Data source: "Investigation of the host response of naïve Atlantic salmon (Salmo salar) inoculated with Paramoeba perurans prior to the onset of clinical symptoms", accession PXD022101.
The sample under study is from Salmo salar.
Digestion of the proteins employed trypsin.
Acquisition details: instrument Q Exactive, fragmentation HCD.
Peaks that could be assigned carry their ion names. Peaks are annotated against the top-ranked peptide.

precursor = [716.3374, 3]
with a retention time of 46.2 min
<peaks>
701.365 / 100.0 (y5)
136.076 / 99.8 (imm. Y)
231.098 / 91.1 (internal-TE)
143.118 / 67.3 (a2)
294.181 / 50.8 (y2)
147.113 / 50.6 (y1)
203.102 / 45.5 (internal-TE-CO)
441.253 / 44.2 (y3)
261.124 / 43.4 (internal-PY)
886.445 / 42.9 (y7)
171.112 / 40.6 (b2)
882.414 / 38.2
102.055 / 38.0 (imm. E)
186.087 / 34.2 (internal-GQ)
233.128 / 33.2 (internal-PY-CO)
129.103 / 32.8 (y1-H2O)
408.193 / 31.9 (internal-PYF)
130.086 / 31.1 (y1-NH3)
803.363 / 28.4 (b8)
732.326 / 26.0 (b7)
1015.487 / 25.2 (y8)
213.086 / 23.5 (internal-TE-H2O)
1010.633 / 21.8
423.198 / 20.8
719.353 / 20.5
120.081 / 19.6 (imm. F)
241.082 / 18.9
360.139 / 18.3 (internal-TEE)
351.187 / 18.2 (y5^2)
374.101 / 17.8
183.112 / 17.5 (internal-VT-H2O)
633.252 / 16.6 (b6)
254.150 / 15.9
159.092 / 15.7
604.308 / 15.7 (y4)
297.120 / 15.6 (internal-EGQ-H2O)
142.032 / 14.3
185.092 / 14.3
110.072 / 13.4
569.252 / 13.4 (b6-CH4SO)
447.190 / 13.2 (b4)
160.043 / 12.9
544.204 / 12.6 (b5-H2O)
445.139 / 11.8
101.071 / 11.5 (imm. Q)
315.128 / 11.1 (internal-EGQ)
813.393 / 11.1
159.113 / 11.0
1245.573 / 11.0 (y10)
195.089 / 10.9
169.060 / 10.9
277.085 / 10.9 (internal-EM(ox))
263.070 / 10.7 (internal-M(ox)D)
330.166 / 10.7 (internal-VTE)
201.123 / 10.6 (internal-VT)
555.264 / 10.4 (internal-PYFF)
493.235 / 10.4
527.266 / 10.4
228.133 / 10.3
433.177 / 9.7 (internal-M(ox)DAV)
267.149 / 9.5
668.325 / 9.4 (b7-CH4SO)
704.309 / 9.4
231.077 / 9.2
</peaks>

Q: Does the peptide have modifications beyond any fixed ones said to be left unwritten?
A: Yes. To report: oxidation on M4.

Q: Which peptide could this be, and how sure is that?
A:
- GLEM(ox)DAVAVTEEGQPYFFK (99%)